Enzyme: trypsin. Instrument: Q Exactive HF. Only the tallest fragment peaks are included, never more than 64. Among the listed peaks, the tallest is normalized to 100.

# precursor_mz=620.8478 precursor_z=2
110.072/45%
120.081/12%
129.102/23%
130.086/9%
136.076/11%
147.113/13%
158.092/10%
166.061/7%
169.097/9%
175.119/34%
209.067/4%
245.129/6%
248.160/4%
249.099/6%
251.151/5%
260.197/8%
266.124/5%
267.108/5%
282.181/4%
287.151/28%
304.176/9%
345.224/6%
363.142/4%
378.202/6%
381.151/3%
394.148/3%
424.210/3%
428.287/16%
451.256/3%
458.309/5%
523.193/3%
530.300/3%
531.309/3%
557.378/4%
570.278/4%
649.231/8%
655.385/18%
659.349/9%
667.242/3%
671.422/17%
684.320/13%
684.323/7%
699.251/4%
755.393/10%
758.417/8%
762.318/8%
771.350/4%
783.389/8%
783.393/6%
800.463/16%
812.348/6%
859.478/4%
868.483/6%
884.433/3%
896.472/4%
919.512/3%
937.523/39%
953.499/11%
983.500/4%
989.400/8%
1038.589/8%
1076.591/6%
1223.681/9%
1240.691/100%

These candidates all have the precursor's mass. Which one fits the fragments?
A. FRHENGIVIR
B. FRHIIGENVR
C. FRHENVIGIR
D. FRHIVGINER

Pick C, FRHENVIGIR.

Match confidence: 0.99
Peak assignments:
precursor: 1240.691
H immonium: 110.072
y8: 937.523
y1: 175.119
b2-NH3: 287.151
y6: 671.422
y7: 800.463
b5: 684.320
F immonium: 120.081
b8: 953.499
y1-NH3: 158.092
a6: 755.393
b2: 304.176
b6: 783.389
int(HE-H2O): 249.099
y9-NH3: 1076.591
a7: 868.483
y3: 345.224
y4: 458.309
int(HE): 267.108
b7: 896.472
y5: 557.378
int(HEN-H2O): 363.142
b4: 570.278
b3-NH3: 424.210
int(HEN): 381.151
y8-H2O: 919.512